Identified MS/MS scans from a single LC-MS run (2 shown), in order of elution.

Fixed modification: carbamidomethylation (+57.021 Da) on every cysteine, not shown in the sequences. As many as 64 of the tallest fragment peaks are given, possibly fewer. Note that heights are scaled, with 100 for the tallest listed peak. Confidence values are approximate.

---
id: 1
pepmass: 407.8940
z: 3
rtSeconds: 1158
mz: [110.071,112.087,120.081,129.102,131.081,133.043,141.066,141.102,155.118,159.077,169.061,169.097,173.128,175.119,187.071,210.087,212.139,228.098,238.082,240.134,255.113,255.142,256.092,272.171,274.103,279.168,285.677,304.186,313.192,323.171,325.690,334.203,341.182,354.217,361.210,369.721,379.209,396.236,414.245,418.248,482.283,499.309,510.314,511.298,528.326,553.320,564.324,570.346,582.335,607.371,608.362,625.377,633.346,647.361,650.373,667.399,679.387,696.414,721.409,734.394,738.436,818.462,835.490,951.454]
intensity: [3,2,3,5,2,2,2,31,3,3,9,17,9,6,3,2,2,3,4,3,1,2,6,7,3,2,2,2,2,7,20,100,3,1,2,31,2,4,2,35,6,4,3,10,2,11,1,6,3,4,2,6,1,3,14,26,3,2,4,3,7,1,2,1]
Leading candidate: EGSLPAPAARPR [99%]
Error: -2.0 ppm
Ion assignments: {"y1": 175.119, "y2": 272.171, "y4": 499.309, "y5": 570.346, "y5++": 285.677, "y6": 667.399, "y6++": 334.203, "y7": 738.436, "y7++": 369.721, "y8": 835.490, "y8++": 418.248, "b2": 187.071, "b3": 274.103, "y2-NH3": 255.142, "y4-NH3": 482.283, "y5-NH3": 553.320, "y6-NH3": 650.373, "y6-NH3++": 325.690, "y7-NH3": 721.409, "y7-NH3++": 361.210, "y8-NH3": 818.462, "b2-H2O": 169.061, "b3-H2O": 256.092, "a2": 159.077, "PA-CO internal": 141.102, "PA internal": 169.097, "APA internal": 240.134, "PAAR internal": 396.236, "PAPAAR internal": 564.324, "immonium R-NH3": 112.087}

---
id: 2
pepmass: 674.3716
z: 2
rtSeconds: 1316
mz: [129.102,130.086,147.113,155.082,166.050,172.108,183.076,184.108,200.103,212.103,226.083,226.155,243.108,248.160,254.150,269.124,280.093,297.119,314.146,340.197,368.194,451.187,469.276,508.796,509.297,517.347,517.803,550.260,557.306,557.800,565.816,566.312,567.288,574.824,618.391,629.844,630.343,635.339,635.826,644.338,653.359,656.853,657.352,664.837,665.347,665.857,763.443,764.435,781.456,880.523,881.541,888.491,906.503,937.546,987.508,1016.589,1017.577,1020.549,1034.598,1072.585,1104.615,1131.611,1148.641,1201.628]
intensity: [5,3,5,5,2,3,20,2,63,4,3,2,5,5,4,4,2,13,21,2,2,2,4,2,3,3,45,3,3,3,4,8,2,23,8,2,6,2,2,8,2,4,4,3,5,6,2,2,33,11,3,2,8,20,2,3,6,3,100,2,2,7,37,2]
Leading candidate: AQNPGVYTRITK [99%]
Error: -1.5 ppm
Ion assignments: {"y1": 147.113, "y2": 248.160, "y4": 517.347, "y5": 618.391, "y6": 781.456, "y7": 880.523, "y8": 937.546, "y8++": 469.276, "y9": 1034.598, "y9++": 517.803, "y10": 1148.641, "y10++": 574.824, "b2": 200.103, "b3": 314.146, "b6": 567.288, "b9": 987.508, "b11": 1201.628, "y1-H2O": 129.102, "y1-NH3": 130.086, "y6-H2O": 763.443, "y6-NH3": 764.435, "y9-H2O": 1016.589, "y9-NH3": 1017.577, "y9-H2O++": 508.796, "y10-NH3": 1131.611, "y10-H2O++": 565.816, "y10-NH3++": 566.312, "y11-H2O++": 629.844, "y11-NH3++": 630.343, "b2-NH3": 183.076, "b3-NH3": 297.119, "b6-NH3": 550.260, "a2": 172.108, "prec-NH3++": 665.857, "PG internal": 155.082, "NP-CO internal": 184.108, "NP internal": 212.103, "QN internal": 243.108, "PGV internal": 254.150, "NPG internal": 269.124, "NPGV internal": 368.194, "y9-H2O++ isotope": 509.297}

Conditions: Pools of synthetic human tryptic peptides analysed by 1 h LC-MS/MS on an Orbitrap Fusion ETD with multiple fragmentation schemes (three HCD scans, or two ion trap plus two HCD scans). Sample conditions: run type: standard. Fragment ions were generated by HCD. The sample consists of synthetic peptides.